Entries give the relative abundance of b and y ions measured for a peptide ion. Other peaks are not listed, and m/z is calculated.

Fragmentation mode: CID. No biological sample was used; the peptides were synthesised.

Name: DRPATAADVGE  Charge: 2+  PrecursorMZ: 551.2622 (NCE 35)
<peaks>
m/z:205.0819 | intensity:29 | ion:y2
m/z:272.1353 | intensity:10 | ion:b2
m/z:304.1503 | intensity:12 | ion:y3
m/z:342.1772 | intensity:1 | ion:b7++
m/z:399.6907 | intensity:12 | ion:b8++
m/z:419.1772 | intensity:13 | ion:y4
m/z:440.2252 | intensity:11 | ion:b4
m/z:449.2249 | intensity:46 | ion:b9++
m/z:477.7356 | intensity:37 | ion:b10++
m/z:490.2144 | intensity:7 | ion:y5
m/z:493.7487 | intensity:5 | ion:y10++
m/z:541.2729 | intensity:9 | ion:b5
m/z:561.2515 | intensity:5 | ion:y6
m/z:612.3100 | intensity:11 | ion:b6
m/z:662.2991 | intensity:5 | ion:y7
m/z:683.3471 | intensity:25 | ion:b7
m/z:798.3741 | intensity:40 | ion:b8
m/z:830.3890 | intensity:15 | ion:y9
m/z:897.4424 | intensity:100 | ion:b9
m/z:954.4639 | intensity:24 | ion:b10
</peaks>

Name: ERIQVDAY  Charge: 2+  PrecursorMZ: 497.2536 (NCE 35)
<peaks>
m/z:182.0812 | intensity:65 | ion:y1
m/z:253.1183 | intensity:20 | ion:y2
m/z:286.1510 | intensity:6 | ion:b2
m/z:313.6847 | intensity:2 | ion:b5++
m/z:368.1452 | intensity:23 | ion:y3
m/z:371.1981 | intensity:2 | ion:b6++
m/z:399.2350 | intensity:5 | ion:b3
m/z:406.7167 | intensity:52 | ion:b7++
m/z:432.7323 | intensity:4 | ion:y7++
m/z:467.2137 | intensity:16 | ion:y4
m/z:527.2936 | intensity:21 | ion:b4
m/z:595.2722 | intensity:5 | ion:y5
m/z:626.3621 | intensity:35 | ion:b5
m/z:708.3563 | intensity:5 | ion:y6
m/z:741.3890 | intensity:27 | ion:b6
m/z:812.4261 | intensity:100 | ion:b7
</peaks>

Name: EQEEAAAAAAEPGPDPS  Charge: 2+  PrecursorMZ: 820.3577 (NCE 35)
<peaks>
m/z:387.1510 | intensity:2 | ion:b3
m/z:415.1823 | intensity:1 | ion:y4
m/z:472.2038 | intensity:4 | ion:y5
m/z:516.1936 | intensity:3 | ion:b4
m/z:569.2566 | intensity:80 | ion:y6
m/z:587.2308 | intensity:6 | ion:b5
m/z:658.2679 | intensity:17 | ion:b6
m/z:698.2991 | intensity:55 | ion:y7
m/z:729.3050 | intensity:37 | ion:b7
m/z:769.3363 | intensity:52 | ion:y8
m/z:800.3421 | intensity:100 | ion:b8
m/z:840.3734 | intensity:90 | ion:y9
m/z:871.3792 | intensity:64 | ion:b9
m/z:911.4105 | intensity:44 | ion:y10
m/z:942.4163 | intensity:55 | ion:b10
m/z:982.4476 | intensity:20 | ion:y11
m/z:1053.4847 | intensity:10 | ion:y12
m/z:1071.4589 | intensity:56 | ion:b11
m/z:1124.5219 | intensity:3 | ion:y13
m/z:1253.5645 | intensity:2 | ion:y14
m/z:1437.6128 | intensity:14 | ion:b15
</peaks>

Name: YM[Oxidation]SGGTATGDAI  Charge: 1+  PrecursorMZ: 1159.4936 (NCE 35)
<peaks>
m/z:398.1380 | intensity:4 | ion:b3
m/z:476.2351 | intensity:7 | ion:y5
m/z:547.2722 | intensity:7 | ion:y6
m/z:613.2286 | intensity:19 | ion:b6
m/z:648.3199 | intensity:22 | ion:y7
m/z:684.2657 | intensity:20 | ion:b7
m/z:705.3414 | intensity:9 | ion:y8
m/z:762.3629 | intensity:20 | ion:y9
m/z:785.3134 | intensity:7 | ion:b8
m/z:842.3349 | intensity:6 | ion:b9
m/z:849.3948 | intensity:61 | ion:y10
m/z:957.3618 | intensity:100 | ion:b10
m/z:996.4302 | intensity:4 | ion:y11
m/z:1028.3989 | intensity:46 | ion:b11
</peaks>

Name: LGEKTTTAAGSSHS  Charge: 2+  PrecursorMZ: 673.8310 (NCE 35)
<peaks>
m/z:243.1088 | intensity:12 | ion:y2
m/z:300.1554 | intensity:12 | ion:b3
m/z:330.1408 | intensity:8 | ion:y3
m/z:359.1617 | intensity:2 | ion:y8++
m/z:417.1729 | intensity:7 | ion:y4
m/z:428.2504 | intensity:19 | ion:b4
m/z:465.7482 | intensity:2 | ion:b10++
m/z:474.1943 | intensity:49 | ion:y5
m/z:509.2642 | intensity:2 | ion:b11++
m/z:524.2569 | intensity:33 | ion:y11++
m/z:529.2980 | intensity:35 | ion:b5
m/z:545.2314 | intensity:38 | ion:y6
m/z:552.7802 | intensity:2 | ion:b12++
m/z:588.7782 | intensity:20 | ion:y12++
m/z:616.2686 | intensity:60 | ion:y7
m/z:617.2889 | intensity:49 | ion:y13++
m/z:621.3097 | intensity:82 | ion:b13++
m/z:630.3457 | intensity:62 | ion:b6
m/z:717.3162 | intensity:44 | ion:y8
m/z:731.3934 | intensity:18 | ion:b7
m/z:802.4305 | intensity:35 | ion:b8
m/z:818.3639 | intensity:68 | ion:y9
m/z:873.4677 | intensity:42 | ion:b9
m/z:919.4116 | intensity:100 | ion:y10
m/z:930.4891 | intensity:8 | ion:b10
m/z:1017.5211 | intensity:20 | ion:b11
m/z:1047.5065 | intensity:8 | ion:y11
m/z:1104.5531 | intensity:24 | ion:b12
m/z:1176.5491 | intensity:1 | ion:y12
</peaks>